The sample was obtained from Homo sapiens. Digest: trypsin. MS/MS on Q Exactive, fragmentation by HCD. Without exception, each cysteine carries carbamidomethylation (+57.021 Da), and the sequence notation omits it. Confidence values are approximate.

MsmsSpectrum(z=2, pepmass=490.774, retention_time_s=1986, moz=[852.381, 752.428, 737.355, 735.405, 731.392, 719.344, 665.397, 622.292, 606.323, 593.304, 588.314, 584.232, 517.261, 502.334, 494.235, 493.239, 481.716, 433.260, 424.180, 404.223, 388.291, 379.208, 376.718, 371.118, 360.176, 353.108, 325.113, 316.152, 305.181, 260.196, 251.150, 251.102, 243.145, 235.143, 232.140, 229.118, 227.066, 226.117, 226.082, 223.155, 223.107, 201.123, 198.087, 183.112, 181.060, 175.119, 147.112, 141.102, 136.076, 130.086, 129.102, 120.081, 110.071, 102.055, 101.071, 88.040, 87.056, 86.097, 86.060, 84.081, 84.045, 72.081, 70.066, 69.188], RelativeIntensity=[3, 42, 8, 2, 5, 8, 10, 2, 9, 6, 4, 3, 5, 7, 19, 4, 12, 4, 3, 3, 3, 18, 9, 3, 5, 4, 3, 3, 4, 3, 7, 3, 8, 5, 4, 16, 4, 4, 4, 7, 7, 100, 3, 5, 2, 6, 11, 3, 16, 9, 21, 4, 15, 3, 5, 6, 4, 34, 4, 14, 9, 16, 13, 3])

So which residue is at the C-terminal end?
Lysine (K)

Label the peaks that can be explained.
  147.112 y1
  260.196 y2
  388.291 y3
  502.334 y4
  665.397 y5
  752.428 y6
  376.718 y6 2+
  433.260 y7 2+
  229.118 b2
  316.152 b3
  129.102 y1-H2O
  130.086 y1-NH3
  735.405 y6-NH3
  88.040 a1
  201.123 a2
  223.107 internal SY-CO
  243.145 internal NK
  251.102 internal SY
  493.239 internal SYNK
  84.081 imm(K-NH3)
  86.097 imm(L/I)
  87.056 imm(N)
  136.076 imm(Y)

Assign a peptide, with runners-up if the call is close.
DLSYNKLK
How sure: 99%

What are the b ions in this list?
b2 and b3.

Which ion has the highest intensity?
The signal at m/z 201.123 corresponds to a2, namely the first 2 residues (DL), charge 1+, minus CO.